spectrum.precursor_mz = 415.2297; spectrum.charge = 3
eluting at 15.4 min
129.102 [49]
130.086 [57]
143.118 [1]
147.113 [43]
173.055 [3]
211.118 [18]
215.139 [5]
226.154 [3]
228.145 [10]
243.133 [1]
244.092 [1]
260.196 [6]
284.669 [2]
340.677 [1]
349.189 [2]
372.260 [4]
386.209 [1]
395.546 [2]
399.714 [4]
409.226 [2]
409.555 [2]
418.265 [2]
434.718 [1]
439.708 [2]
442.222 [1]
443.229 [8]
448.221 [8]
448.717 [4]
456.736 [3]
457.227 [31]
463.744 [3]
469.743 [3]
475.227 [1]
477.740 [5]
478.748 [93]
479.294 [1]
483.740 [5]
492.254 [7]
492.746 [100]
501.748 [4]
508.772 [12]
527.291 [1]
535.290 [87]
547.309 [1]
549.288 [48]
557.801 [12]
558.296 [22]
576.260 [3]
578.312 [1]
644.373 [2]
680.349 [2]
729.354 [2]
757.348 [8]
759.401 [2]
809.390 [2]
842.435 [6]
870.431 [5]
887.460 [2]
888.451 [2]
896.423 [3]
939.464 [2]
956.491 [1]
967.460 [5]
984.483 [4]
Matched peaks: 147.113 -> y1, 260.196 -> y2, 418.265 -> y4, 547.309 -> y5, 508.772 -> y9^2, 228.145 -> b2, 284.669 -> b5^2, 349.189 -> b6^2, 457.227 -> b8^2, 984.483 -> b9, 492.746 -> b9^2, 549.288 -> b10^2, 129.102 -> y1-H2O, 130.086 -> y1-NH3, 578.312 -> y10-NH3^2, 211.118 -> b2-NH3, 680.349 -> b6-NH3, 340.677 -> b6-NH3^2, 809.390 -> b7-NH3, 896.423 -> b8-NH3, 448.221 -> b8-H2O^2, 448.717 -> b8-NH3^2, 967.460 -> b9-NH3, 483.740 -> b9-H2O^2, 956.491 -> a9, 409.226 -> precursor-H2O^3, 409.555 -> precursor-NH3^3
Suggested sequence: ARPSREESALK
ID confidence: 99%
PTMs: none
Error: -0.6 ppm
Matched intensity: 57%
Source protein: LOW QUALITY PROTEIN: nuclear pore complex protein Nup205 (LOC113493667, A0A7E5VGK5)
Observed mass: 1242.667 Da
Residues the ladder does not order: A1-R2, P3-R5

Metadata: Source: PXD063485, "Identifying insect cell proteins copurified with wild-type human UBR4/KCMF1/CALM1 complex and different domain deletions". Organism: Trichoplusia ni. Recorded for this sample: strain: High Five cells; material: purified recombinant human UBR4/KCMF1/CALM1 complex with copurified insect proteins; extract: HisTrap affinity and size-exclusion purification. The digest was prepared with trypsin. Instrument used: Orbitrap Exploris 480. Fragmentation used: HCD.